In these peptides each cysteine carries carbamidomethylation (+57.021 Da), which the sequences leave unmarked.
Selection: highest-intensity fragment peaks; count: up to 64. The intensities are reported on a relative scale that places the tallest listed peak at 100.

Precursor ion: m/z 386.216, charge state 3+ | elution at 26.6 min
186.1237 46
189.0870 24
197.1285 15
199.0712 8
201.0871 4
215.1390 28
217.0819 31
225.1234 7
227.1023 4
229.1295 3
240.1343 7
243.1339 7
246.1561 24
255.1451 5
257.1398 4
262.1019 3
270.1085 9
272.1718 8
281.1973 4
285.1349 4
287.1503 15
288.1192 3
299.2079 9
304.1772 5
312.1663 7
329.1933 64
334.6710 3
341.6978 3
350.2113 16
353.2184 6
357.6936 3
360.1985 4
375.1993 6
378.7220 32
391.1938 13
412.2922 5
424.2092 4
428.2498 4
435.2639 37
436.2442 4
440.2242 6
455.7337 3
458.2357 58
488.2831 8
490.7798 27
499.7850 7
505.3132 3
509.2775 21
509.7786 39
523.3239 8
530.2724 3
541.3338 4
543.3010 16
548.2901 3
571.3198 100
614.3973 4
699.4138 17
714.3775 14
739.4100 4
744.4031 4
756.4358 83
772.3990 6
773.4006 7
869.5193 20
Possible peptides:
- ASELGKLEGPR	near certain, 99%
Elemental formula: C49H85N15O17; Share of listed intensity explained: 69%; Cleavages seen: 8 of 10; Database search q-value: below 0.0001; From protein: Endoplasmic oxidoreductin-1 (CTHT_0058530, G0SCV7); Protein's organism: Chaetomium thermophilum
Interpreted peaks: 186.1237 [internal-GK] | 189.0870 [internal-SE-CO] | 199.0712 [internal-SE-H2O] | 215.1390 [internal-EL-CO] | 217.0819 [internal-SE] | 225.1234 [internal-EL-H2O] | 243.1339 [internal-EL] | 255.1451 [y2-NH3] | 270.1085 [b3-H2O] | 272.1718 [y2] | 288.1192 [b3] | 299.2079 [internal-LGK] | 312.1663 [y3-NH3] | 329.1933 [y3] | 378.7220 [y7^2] | 412.2922 [internal-LGKL] | 428.2498 [internal-ELGK] | 435.2639 [y8^2] | 440.2242 [y4-H2O] | 458.2357 [y4] | 490.7798 [y9-H2O^2] | 499.7850 [y9^2] | 543.3010 [y10^2] | 571.3198 [y5] | 739.4100 [y7-NH3] | 756.4358 [y7] | 869.5193 [y8]

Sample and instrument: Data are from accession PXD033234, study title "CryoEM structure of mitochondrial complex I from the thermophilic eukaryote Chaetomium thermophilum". Organism: Thermochaetoides thermophila. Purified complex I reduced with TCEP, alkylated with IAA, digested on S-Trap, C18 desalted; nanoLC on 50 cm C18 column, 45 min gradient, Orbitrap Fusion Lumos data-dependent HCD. Digestion protease: trypsin. Note that the data were acquired on Orbitrap Fusion Lumos with HCD fragmentation.